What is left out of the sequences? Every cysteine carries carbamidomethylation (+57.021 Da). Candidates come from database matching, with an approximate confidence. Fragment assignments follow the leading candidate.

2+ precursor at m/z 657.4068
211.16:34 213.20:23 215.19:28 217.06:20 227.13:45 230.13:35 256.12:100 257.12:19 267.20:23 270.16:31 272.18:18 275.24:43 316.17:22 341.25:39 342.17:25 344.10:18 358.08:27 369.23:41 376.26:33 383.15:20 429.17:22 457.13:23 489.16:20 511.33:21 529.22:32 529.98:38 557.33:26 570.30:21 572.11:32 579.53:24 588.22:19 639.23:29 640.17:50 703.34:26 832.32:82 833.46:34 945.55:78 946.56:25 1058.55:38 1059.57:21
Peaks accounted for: y(2) 275.24, y(3) 376.26, y(4) 489.16, y(6) 703.34, y(7) 832.32, y(8) 945.55, y(9) 1058.55, y(9)²⁺ 529.98, y(10)²⁺ 579.53, b(3) 256.12, b(4) 369.23, a(4) 341.25, y(5)-H2O or y(10)-H2O²⁺ 570.30, y(7)+i 833.46, y(8)+i 946.56, y(9)+i 1059.57
Putative peptide: VGVLIEDVLTKK 99%
Mods: none
Calculated monoisotopic mass: 1312.7966 Da
Bond coverage: 8 of 11
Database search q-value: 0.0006
Source protein: Aerobic glycerol-3-phosphate dehydrogenase (glpD, P18158)
Residues: 208-219
Order not fixed by the main ion series: V1-G2, D7-V8

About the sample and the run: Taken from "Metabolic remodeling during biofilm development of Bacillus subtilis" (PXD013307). The sample material stems from Bacillus subtilis subsp. subtilis NCIB 3610 = ATCC 6051 = DSM 10. The sample: strain: NCIB 3610; material: pellicle biofilm cells; time: 28 h. The proteins had been digested by trypsin. Fragmentation was done with HCD. MS2 resolution: low (0.5 m/z tolerance).